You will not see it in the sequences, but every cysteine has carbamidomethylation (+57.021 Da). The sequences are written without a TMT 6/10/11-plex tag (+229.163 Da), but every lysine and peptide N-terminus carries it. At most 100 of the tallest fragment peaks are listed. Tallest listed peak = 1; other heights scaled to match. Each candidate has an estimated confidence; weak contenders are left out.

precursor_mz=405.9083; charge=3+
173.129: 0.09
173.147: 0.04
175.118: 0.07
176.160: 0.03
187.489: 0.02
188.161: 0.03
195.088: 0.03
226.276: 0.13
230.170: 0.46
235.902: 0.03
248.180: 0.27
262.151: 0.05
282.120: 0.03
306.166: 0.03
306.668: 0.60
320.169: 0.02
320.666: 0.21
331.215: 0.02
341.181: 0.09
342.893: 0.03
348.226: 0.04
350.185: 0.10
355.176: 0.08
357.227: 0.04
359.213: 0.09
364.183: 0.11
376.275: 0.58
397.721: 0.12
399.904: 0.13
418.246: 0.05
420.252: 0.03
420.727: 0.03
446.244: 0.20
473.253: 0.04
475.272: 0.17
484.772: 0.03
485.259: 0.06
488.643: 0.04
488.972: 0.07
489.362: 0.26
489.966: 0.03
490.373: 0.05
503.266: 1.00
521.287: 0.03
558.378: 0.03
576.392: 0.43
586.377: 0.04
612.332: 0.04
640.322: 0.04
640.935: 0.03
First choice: ESGHSLK
Reliability: 99%
Runners-up: nothing close
Modified residues: only the fixed ones | Formula: C47[13C]8H92N12[15N]2O16 | Mass error: +0.5 ppm | Intensity explained: 67% | Bonds covered: 6 of 6 | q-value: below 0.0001 | From protein: Sorting and assembly machinery component 50 homolog (SAMM50, Q9Y512) | Position in protein: 249-255 | Precursor neutral mass: 1214.703 Da
What each peak is: 503.266 [b3]; 376.275 [y1]; 230.170 [whole tag]; 576.392 [y3]; 489.362 [y2]; 320.666 [b4^2]; 446.244 [b2]; 475.272 [a3]; 399.904 [precursor-H2O^3]; 364.183 [b5^2]; 359.213 [b1]; 355.176 [b5-H2O^2]; 485.259 [b3-H2O]; 418.246 [a2]; 640.322 [b4]; 357.227 [y4^2]; 348.226 [y4-H2O^2]; 612.332 [a4]; 420.727 [b6^2]; 558.378 [y3-H2O]; 420.252 [y6-H2O^2]; 282.120 [int. SGH]; 195.088 [int. GH]; 331.215 [a1]

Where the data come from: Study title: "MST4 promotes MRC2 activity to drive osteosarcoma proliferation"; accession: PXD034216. Taxon: Homo sapiens. Sample details: strain: SaOS-2; material: osteosarcoma cells; tmt mix: MST4 overexpression and empty vector control, three replicates each. Protein digestion was performed with trypsin. The instrument was Orbitrap Fusion, and the fragmentation method was HCD.